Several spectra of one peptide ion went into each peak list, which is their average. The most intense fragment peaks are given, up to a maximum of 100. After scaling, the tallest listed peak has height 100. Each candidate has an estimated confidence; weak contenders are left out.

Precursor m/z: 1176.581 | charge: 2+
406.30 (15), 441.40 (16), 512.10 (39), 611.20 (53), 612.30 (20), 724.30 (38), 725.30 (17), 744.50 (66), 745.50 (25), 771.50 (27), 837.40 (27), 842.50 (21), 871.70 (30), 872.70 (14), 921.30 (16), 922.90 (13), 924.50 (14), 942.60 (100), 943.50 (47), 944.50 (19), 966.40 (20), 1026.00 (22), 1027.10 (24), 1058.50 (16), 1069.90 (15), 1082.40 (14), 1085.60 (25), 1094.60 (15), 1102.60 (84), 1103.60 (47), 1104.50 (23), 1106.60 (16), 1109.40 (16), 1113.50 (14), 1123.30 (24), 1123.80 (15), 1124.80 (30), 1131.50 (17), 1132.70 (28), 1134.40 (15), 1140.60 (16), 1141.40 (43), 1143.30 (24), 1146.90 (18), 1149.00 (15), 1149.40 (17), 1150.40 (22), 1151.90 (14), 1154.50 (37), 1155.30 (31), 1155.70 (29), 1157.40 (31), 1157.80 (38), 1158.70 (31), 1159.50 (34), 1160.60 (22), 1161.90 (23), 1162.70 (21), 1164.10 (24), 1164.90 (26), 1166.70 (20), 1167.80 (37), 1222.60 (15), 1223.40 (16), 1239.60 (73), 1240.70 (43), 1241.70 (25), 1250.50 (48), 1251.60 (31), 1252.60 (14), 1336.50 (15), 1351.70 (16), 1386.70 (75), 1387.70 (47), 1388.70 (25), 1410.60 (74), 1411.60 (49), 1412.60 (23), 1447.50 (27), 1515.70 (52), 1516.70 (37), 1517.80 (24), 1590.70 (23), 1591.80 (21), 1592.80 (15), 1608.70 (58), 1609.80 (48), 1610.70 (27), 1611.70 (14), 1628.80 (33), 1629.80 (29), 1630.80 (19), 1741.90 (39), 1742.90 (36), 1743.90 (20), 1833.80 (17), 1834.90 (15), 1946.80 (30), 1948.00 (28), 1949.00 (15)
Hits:
#1 C[+39.9949]ASPLVLLEFHC[+57.0215]PTPQIC[+57.0215]VK (confidence 0.99)
PTMs: cyclised carbamidomethylation on C1, carbamidomethylation on C12 and carbamidomethylation on C18 | Monoisotopic mass: 2351.1476 Da | Intensity explained: 59% | Cleavages seen: 13 of 19 | Species: Rattus norvegicus
What each peak is: 406.30 (y3); 512.10 (b5); 611.20 (b6); 612.30 (b6 iso1); 724.30 (b7); 725.30 (b7 iso1); 744.50 (y6); 745.50 (y6 iso1); 837.40 (b8); 871.70 (y14++); 921.30 (y15++); 924.50 (y8-H2O); 942.60 (y8); 943.50 (y8 iso1); 966.40 (b9); 1026.00 (y17++); 1069.90 (y18++); 1085.60 (y9-NH3 or a10); 1102.60 (y9); 1103.60 (y9 iso1); 1113.50 (b10); 1167.80 (precursor-H2O++); 1222.60 (y10-NH3 or a11); 1239.60 (y10); 1240.70 (y10 iso1); 1250.50 (b11); 1251.60 (b11 iso1); 1386.70 (y11); 1387.70 (y11 iso1); 1410.60 (b12); 1411.60 (b12 iso1); 1515.70 (y12); 1516.70 (y12 iso1); 1590.70 (b14-H2O); 1591.80 (b14-H2O iso1); 1608.70 (b14); 1609.80 (b14 iso1); 1628.80 (y13); 1629.80 (y13 iso1); 1741.90 (y14); 1742.90 (y14 iso1); 1833.80 (b16); 1834.90 (b16 iso1); 1946.80 (b17); 1948.00 (b17 iso1)

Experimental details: The sample derives from Rattus norvegicus. Fragmented by CID. Fragment masses are of low resolution, good to about 0.5 m/z.